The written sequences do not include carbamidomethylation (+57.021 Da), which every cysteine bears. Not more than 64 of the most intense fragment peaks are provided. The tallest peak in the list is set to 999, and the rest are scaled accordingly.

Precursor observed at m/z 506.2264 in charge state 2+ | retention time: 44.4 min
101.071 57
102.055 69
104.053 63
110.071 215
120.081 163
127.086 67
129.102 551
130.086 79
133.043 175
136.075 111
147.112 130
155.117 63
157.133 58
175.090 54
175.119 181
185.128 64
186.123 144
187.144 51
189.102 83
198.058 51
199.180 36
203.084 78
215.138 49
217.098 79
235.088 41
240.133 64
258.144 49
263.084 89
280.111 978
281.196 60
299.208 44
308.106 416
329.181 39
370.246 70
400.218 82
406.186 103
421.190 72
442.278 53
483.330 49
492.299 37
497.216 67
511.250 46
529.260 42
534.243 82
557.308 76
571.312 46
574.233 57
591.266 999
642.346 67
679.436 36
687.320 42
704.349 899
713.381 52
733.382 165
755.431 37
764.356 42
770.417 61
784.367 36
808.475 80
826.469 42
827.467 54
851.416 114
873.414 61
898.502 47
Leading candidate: CFIGQACR (99%)
Mods: only the fixed ones
Molecular formula: C41H66N14O12S2
Calculated mass: 1010.4426 Da
Precursor mass error: -4.3 ppm
Bond coverage: 6 of 7
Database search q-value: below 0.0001
Precursor neutral mass: 1010.438 Da
Order not shown by the fragments: A6-C7
Matched peaks:
* 101.07 = imm Q
* 120.08 = imm F
* 133.04 = a1
* 175.12 = y1
* 280.11 = a2
* 308.11 = b2
* 406.19 = y3
* 421.19 = b3
* 534.24 = y4
* 574.23 = y5-17
* 591.27 = y5
* 687.32 = y6-17
* 704.35 = y6
* 851.42 = y7

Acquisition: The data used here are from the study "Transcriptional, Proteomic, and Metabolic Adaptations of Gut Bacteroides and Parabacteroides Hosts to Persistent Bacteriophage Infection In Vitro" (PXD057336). The enzyme used for digestion was trypsin. For these measurements the instrument was Orbitrap Exploris 480 and fragmentation was done by HCD.